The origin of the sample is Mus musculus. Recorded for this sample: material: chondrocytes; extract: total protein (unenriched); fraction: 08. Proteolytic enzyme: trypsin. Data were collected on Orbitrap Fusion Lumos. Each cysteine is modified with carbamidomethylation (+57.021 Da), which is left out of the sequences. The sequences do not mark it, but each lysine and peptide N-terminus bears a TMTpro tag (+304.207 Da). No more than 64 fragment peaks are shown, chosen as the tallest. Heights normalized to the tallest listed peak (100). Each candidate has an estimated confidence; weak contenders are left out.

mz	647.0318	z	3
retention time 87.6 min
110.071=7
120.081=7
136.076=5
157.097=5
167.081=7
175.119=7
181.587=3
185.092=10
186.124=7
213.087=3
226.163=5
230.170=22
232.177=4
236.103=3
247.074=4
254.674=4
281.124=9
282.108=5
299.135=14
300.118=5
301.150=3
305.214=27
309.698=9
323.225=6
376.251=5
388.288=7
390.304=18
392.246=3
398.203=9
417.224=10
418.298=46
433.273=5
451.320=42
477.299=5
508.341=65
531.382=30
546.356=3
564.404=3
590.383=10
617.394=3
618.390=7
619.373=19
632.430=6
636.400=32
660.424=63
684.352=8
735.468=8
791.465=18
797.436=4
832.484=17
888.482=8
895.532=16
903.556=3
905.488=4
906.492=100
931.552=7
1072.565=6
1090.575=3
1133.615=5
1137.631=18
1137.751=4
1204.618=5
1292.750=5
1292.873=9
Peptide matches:
1) ILEMDPSNVQGK | 99%
Mods: only the fixed ones; Monoisotopic mass: 1938.0741 Da; Mass error: -0.3 ppm; Intensity explained: 73%; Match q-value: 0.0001; Residues whose order the peaks leave open: P6-S7
What each peak is: 906.492 = b5, 508.341 = y2, 660.424 = b3, 418.298 = b1, 451.320 = y1, 636.400 = y3, 531.382 = b2, 305.214 = intact tag, 619.373 = y3-NH3, 791.465 = b4, 390.304 = a1, 832.484 = y5-NH3, 299.135 = int(PSN), 185.092 = int(PS), 398.203 = int(PSNV), 281.124 = int(PSN-H2O), 888.482 = b5-H2O, 735.468 = y4, 167.081 = int(PS-H2O), 618.390 = y3-H2O, 1072.565 = b7-H2O, 632.430 = a3, 1204.618 = b8, 282.108 = int(DPS-H2O), 300.118 = int(DPS), 157.097 = int(PS-CO), 226.163 = y1²⁺, 254.674 = y2²⁺, 247.074 = int(MD), 213.087 = int(DP), 1090.575 = b7, 301.150 = int(SNV)